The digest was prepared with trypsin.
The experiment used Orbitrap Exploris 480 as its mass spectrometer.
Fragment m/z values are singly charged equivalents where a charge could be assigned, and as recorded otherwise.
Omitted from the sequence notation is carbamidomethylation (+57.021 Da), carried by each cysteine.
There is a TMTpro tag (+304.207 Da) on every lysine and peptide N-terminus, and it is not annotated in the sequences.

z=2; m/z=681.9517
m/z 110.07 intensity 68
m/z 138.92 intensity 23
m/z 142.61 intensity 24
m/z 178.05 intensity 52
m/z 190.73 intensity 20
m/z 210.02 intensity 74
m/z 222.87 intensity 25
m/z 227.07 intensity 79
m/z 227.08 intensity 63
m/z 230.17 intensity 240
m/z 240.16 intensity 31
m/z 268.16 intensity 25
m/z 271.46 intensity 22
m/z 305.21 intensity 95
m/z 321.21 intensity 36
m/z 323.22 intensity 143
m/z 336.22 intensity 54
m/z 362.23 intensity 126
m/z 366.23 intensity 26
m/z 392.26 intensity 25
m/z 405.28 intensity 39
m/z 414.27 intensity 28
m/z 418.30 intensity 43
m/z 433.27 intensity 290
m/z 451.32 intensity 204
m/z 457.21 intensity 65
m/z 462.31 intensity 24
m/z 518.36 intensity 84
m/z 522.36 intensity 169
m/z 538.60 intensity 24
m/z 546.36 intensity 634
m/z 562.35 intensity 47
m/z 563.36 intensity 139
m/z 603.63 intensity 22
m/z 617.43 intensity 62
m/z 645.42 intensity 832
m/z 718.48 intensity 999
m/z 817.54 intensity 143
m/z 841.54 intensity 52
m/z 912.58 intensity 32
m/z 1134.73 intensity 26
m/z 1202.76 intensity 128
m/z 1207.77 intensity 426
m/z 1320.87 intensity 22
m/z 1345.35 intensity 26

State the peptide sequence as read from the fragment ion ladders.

Charge 2+ and m/z 681.9517 put the neutral mass of the precursor at 1361.889 Da.

The y series goes from the C-terminus, and its starting value is water plus a proton (19.018):
y1 451.32: +432.30 = K(+304.21)
y2 522.36: +71.04 = A
y4 718.48: +196.12 = a gap that fits P + V (order open)
y5 817.54: +99.06 = V
Beyond the last y ion, up to the whole peptide (MH+): 545.36 = a gap that fits L/I + Q, after taking off the terminal +304.21 (order open)

b series, read from the N-terminus, beginning at a proton (1.007):
b1 362.23: +361.22 = G with the terminal +304.21
b2 433.27: +71.04 = A
b3 546.36: +113.09 = L/I
b4 645.42: +99.06 = V
b6 841.54: +196.12 = a gap that fits P + V (order open)
b7 912.58: +71.04 = A
Last b -> MH+ - H2O (whole peptide): 432.31 = K(+304.21)

Result: GALV[gap 196.12]AK, incomplete where a mass is shown. Any L could be I.

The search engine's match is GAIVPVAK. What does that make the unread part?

PV weighs 196.121, for the gap of 196.12.
Total: 1361.889 Da calculated, 1361.889 Da from the precursor.

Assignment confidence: firm
Explained peaks:
* 268.16 = int PVA
* 305.21 = intact tag
* 362.23 = b1
* 405.28 = a2
* 433.27 = b2
* 451.32 = y1
* 518.36 = a3
* 522.36 = y2
* 546.36 = b3
* 617.43 = a4
* 645.42 = b4
* 718.48 = y4
* 817.54 = y5
* 841.54 = b6
* 912.58 = b7